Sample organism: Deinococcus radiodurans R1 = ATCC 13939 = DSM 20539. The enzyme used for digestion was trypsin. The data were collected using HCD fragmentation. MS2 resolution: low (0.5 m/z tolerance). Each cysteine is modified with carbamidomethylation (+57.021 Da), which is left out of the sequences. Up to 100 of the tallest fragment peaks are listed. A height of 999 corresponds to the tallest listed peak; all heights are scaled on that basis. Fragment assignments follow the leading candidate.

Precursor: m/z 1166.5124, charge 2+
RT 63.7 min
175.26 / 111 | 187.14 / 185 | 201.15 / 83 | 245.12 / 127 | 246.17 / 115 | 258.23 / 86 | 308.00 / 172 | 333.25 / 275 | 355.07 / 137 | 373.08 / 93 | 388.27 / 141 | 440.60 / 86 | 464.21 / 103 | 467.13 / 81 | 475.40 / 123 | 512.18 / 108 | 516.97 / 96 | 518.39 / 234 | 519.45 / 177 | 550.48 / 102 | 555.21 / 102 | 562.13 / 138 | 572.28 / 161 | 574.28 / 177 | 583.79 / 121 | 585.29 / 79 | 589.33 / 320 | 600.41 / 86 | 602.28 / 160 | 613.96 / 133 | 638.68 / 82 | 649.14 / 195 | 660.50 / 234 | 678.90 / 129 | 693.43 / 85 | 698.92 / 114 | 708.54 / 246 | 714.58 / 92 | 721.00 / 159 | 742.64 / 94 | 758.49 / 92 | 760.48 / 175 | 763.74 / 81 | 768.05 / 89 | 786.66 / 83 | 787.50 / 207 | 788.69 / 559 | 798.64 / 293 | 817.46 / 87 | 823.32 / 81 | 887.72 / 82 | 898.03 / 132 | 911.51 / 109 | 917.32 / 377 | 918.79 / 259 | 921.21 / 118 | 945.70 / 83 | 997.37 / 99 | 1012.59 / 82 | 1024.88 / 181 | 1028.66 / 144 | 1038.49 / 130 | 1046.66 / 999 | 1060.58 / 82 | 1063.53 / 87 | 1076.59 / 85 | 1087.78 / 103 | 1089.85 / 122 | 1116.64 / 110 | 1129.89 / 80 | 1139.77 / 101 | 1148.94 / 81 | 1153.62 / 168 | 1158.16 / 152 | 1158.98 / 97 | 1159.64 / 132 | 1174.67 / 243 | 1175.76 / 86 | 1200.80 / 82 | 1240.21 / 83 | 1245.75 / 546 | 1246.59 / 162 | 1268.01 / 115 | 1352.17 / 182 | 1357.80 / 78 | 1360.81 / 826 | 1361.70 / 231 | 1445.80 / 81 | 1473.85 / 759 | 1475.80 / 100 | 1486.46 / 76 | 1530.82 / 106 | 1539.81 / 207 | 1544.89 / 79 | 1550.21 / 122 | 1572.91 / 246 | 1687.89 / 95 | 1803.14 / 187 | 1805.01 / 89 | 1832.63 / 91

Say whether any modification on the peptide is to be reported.
No, none to report.

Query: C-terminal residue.
R = arginine.

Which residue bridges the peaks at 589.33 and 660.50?
Here the gap is 71.17, a match for alanine (A) with its residue mass of 71.04.

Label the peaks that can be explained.
175.26,y1+
187.14,b2+
258.23,a3+
333.25,y3+
518.39,y5+
589.33,y6+
660.50,y7+
760.48,b7+
788.69,y8+
1028.66,y10-H2O+
1046.66,y10+
1174.67,y11+
1175.76,y11+ iso1
1245.75,y12+
1246.59,y12+ iso1
1360.81,y13+
1361.70,y13+ iso1
1473.85,y14+
1544.89,b14+
1572.91,y15+
1687.89,y16+

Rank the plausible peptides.
GEVDEDDVLDAQEEQAAGQSAR
Confidence in the match: 0.99
Competing matches: none

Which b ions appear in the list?
b2, b7 and b14.

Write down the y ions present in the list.
y1, y3, y5, y6, y7, y8, y10, y11, y12, y13, y14, y15 and y16.

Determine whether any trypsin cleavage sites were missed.
No missed cleavages.

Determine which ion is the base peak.
The annotation at m/z 1046.66 is y10+, which stands for the last 10 residues (EEQAAGQSAR), charge 1+.